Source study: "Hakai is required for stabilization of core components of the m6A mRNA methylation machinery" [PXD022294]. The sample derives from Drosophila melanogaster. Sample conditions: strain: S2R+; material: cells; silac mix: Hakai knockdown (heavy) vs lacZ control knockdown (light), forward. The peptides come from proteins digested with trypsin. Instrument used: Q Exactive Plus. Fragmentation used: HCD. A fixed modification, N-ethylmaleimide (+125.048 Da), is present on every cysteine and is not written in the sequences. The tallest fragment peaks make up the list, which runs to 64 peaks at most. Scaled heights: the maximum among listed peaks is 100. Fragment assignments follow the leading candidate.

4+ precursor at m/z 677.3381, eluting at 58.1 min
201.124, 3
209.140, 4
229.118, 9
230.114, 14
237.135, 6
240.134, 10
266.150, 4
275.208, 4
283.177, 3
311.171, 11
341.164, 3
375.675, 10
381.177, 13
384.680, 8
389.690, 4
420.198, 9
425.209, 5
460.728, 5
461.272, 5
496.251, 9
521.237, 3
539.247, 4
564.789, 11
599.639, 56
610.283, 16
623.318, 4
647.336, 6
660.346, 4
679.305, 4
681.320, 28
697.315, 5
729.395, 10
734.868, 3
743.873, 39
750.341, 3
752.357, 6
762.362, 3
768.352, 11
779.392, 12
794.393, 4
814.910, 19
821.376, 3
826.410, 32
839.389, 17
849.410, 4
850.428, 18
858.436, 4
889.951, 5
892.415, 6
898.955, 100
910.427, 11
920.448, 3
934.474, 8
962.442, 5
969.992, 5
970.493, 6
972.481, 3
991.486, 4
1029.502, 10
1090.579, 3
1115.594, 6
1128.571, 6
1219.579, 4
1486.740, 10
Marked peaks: internal VE-CO 201.124 | internal VE 229.118 | b3 230.114 | internal AAP 240.134 | internal APP 266.150 | y2 275.208 | internal AAAP 311.171 | internal PPAD 381.177 | y4 461.272 | y14 3+ 496.251 | internal PPADSA 539.247 | y18 3+ 599.639 | b7 610.283 | y19 3+ 623.318 | y6 647.336 | b8-H2O 679.305 | b8 697.315 | y14-H2O 2+ 734.868 | y14 2+ 743.873 | b9-H2O 750.341 | y7 762.362 | b9 768.352 | y15 2+ 779.392 | y16 2+ 814.910 | b10-H2O 821.376 | y26 3+ 826.410 | b10 839.389 | y17 2+ 850.428 | y18-H2O 2+ 889.951 | b11-H2O 892.415 | y18 2+ 898.955 | b11 910.427 | y19 2+ 934.474 | y9 962.442 | y20 2+ 969.992 | y20 2+ 13C 970.493 | y11 1219.579 | y14 1486.740
Assignment: SAAPPADSAAAPAAAPAVEKAEDADGEKK (prob. 98%)
Modifications: none; Elemental formula: C114H184N32O44; Intensity explained: 75%; Cleavages seen: 16 of 28; Organism: Drosophila melanogaster; Observed mass: 2705.323 Da